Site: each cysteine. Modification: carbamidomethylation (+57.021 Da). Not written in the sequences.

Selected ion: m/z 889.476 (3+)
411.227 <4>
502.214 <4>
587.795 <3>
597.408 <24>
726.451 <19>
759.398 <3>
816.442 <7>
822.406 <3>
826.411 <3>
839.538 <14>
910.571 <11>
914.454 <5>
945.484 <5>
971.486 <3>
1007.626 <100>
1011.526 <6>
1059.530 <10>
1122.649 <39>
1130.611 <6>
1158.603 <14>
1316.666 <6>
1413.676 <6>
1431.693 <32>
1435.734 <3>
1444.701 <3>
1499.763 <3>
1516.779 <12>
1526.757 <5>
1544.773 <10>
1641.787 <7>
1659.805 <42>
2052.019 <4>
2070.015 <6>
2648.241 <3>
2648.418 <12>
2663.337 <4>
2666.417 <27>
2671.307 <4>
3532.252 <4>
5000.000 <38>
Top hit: FGKPCLLENVGTDIDPALEPVLLR, near certain
Calculated monoisotopic mass: 2665.4149 Da
Share of listed intensity explained: 79%
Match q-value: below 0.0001
Observed mass: 2665.406 Da
Residues the ladder does not order: F1-L7, G11-T12, P20-R24
Peak assignments:
597.408 → y5
726.451 → y6
839.538 → y7
910.571 → y8
1007.626 → y9
1122.649 → y10
816.442 → b7
945.484 → b8
1059.530 → b9
1158.603 → b10
1316.666 → b12
1431.693 → b13
1544.773 → b14
1659.805 → b15
914.454 → b17++
2070.015 → b19
1413.676 → b13-H2O
1526.757 → b14-H2O
1641.787 → b15-H2O
2052.019 → b19-H2O
1516.779 → a14
2666.417 → parent
411.227 → int PALE

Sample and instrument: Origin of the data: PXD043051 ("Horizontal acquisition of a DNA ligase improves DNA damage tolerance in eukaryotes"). The sample under study is from Adineta vaga. Recorded for this sample: material: whole animal soluble protein extract. Proteolysis: trypsin. These spectra were measured on timsTOF Pro.